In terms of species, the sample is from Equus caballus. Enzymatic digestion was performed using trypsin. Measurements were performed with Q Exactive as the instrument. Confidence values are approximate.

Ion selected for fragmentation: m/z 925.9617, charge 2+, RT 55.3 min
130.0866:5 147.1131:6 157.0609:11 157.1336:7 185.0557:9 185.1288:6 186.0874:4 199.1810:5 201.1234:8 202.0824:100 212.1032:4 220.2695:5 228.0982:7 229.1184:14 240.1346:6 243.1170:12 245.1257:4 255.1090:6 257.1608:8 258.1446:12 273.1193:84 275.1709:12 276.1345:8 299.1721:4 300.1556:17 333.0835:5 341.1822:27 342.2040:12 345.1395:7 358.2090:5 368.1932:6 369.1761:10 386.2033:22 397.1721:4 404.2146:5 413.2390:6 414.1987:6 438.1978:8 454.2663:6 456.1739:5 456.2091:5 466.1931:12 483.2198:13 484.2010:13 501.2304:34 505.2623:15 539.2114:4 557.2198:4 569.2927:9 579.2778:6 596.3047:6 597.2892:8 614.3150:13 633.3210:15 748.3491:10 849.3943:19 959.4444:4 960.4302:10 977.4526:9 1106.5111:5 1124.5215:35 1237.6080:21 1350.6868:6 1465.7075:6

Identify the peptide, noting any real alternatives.
SNALDIIFQTDQTEQK
Confidence in the match: near certain, 99%

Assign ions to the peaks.
147.1131 → y1
275.1709 → y2
404.2146 → y3
505.2623 → y4
633.3210 → y5
748.3491 → y6
849.3943 → y7
977.4526 → y8
1124.5215 → y9
1237.6080 → y10
1350.6868 → y11
1465.7075 → y12
202.0824 → b2
273.1193 → b3
386.2033 → b4
501.2304 → b5
614.3150 → b6
130.0866 → y1-NH3
257.1608 → y2-H2O
258.1446 → y2-NH3
959.4444 → y8-H2O
960.4302 → y8-NH3
1106.5111 → y9-H2O
185.0557 → b2-NH3
255.1090 → b3-H2O
368.1932 → b4-H2O
369.1761 → b4-NH3
483.2198 → b5-H2O
484.2010 → b5-NH3
596.3047 → b6-H2O
597.2892 → b6-NH3
245.1257 → a3
358.2090 → a4
157.1336 → int(AL-CO)
185.1288 → int(AL)
186.0874 → int(NA)
201.1234 → int(LD-CO)
229.1184 → int(LD)
276.1345 → int(FQ)
299.1721 → int(NAL)
300.1556 → int(ALD)
342.2040 → int(LDI)
345.1395 → int(QTD)
413.2390 → int(ALDI)
414.1987 → int(NALD)

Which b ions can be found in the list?
b2, b3, b4, b5 and b6.